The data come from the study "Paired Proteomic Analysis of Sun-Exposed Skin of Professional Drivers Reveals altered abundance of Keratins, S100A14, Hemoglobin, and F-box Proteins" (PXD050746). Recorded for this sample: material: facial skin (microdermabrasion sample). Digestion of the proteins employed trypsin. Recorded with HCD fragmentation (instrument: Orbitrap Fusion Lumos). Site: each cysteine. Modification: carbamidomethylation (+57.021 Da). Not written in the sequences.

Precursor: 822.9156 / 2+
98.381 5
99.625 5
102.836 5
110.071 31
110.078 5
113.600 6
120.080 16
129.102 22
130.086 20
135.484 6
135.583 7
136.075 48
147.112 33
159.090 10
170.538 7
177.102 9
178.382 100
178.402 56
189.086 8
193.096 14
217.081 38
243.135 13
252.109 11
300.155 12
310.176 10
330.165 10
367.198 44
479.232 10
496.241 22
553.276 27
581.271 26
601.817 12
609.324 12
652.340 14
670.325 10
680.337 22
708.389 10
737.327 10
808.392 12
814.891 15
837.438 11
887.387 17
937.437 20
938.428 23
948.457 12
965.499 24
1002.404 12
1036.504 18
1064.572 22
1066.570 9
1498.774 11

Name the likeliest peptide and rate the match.
- SELNHVQEVLEGYK	firm, 99%

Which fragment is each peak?
110.071  immonium H
129.102  y1-H2O+
130.086  y1-NH3+
136.075  immonium Y
147.112  y1+
189.086  a2+
217.081  b2+
243.135  internal EL
252.109  internal NH
300.155  internal LEG
310.176  y2+
330.165  b3+
367.198  y3+
479.232  internal NHVQ
496.241  y4+
553.276  a5+
581.271  b5+
609.324  y5+
652.340  a6+
680.337  b6+
708.389  y6+
808.392  b7+
837.438  y7+
937.437  b8+
948.457  y8-NH3+
965.499  y8+
1036.504  b9+
1064.572  y9+

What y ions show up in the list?
y1, y2, y3, y4, y5, y6, y7, y8 and y9.

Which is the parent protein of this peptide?
Keratin, type II cuticular Hb3 (KRT83, P78385), residues 183 to 196 (shared; other genes: 4).